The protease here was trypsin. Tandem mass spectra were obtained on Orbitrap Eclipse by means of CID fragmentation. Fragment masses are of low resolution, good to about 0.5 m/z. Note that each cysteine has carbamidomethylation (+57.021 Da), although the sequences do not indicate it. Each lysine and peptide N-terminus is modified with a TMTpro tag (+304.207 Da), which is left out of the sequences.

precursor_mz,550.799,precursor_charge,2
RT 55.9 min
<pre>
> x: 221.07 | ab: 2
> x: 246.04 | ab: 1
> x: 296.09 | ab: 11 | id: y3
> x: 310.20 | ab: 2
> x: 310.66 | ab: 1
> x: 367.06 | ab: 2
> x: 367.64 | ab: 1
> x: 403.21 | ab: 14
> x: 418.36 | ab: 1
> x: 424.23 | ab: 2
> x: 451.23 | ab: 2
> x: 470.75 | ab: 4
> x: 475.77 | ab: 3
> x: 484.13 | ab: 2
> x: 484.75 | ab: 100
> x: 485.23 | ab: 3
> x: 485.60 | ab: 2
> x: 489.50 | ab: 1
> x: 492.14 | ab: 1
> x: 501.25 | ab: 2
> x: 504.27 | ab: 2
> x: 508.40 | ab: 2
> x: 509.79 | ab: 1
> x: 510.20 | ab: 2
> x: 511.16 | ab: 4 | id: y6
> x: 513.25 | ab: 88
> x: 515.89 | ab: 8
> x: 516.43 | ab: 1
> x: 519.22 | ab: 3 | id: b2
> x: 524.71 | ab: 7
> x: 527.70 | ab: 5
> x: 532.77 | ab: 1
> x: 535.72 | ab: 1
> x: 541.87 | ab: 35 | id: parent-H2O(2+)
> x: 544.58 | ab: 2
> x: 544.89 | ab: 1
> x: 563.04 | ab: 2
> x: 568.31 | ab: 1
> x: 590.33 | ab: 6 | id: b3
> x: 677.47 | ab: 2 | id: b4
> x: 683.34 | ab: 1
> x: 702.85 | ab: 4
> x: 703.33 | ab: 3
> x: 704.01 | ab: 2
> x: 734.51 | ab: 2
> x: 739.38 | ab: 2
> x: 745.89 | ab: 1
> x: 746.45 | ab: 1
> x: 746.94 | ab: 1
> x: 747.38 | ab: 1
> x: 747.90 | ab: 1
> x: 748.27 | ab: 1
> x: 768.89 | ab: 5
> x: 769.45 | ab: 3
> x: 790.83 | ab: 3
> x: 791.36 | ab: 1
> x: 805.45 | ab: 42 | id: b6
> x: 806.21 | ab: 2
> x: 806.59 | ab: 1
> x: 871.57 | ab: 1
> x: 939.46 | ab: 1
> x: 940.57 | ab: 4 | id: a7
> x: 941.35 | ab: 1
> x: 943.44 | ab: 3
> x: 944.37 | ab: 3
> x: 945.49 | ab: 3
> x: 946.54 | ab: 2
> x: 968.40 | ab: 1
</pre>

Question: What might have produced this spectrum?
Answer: LTASGAYGG - 99%

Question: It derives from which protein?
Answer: Trehalase (KY5_1677, A0A291Q5C8), residues 593 to 601; it is shared, with other genes numbering 1.

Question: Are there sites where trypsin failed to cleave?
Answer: No missed cleavages.

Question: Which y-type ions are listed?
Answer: y3 and y6.

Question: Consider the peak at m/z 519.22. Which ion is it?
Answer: m/z 519.22 represents b2, namely the first 2 residues (LT), charge 1+.